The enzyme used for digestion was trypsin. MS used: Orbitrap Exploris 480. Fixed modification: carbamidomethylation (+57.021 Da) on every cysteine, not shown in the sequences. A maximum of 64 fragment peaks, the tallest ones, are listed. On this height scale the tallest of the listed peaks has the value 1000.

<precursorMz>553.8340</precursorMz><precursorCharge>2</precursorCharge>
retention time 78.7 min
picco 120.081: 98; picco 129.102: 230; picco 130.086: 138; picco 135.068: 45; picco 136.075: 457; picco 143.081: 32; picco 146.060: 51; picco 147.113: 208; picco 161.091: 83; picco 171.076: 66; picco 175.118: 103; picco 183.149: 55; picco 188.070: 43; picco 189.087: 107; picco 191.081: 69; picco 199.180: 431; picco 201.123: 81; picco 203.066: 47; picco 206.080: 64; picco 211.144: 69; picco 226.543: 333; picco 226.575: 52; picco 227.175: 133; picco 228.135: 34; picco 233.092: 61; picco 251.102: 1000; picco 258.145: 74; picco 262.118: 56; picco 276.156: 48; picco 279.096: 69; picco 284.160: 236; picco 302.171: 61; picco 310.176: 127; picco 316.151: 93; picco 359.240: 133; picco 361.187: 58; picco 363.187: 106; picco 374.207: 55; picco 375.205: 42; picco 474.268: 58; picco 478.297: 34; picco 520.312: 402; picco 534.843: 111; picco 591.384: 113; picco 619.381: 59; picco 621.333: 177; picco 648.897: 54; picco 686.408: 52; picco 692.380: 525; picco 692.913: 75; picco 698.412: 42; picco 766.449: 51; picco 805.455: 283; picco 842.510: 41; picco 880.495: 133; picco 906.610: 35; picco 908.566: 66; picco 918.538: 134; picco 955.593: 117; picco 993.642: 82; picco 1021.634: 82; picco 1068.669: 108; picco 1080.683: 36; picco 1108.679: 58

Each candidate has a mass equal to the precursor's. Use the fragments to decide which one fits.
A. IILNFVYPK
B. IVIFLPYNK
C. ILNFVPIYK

Final answer: C, ILNFVPIYK.

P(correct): 99%
Peak annotations: 147.113 y1 | 310.176 y2 | 520.312 y4 | 619.381 y5 | 766.449 y6 | 880.495 y7 | 227.175 b2 | 129.102 y1-18 | 130.086 y1-17 | 199.180 a2 | 361.187 internal NFV | 374.207 internal PIY | 375.205 internal LNF | 120.081 F immonium | 136.075 Y immonium
Further peaks fit a co-eluting peptide: STLLAFDIAR (2+, m/z 553.81): 175.118 y1 | 189.087 b2 | 302.171 b3 | 359.240 y3 | 474.268 y4 | 621.333 y5 | 805.455 y7 | 918.538 y8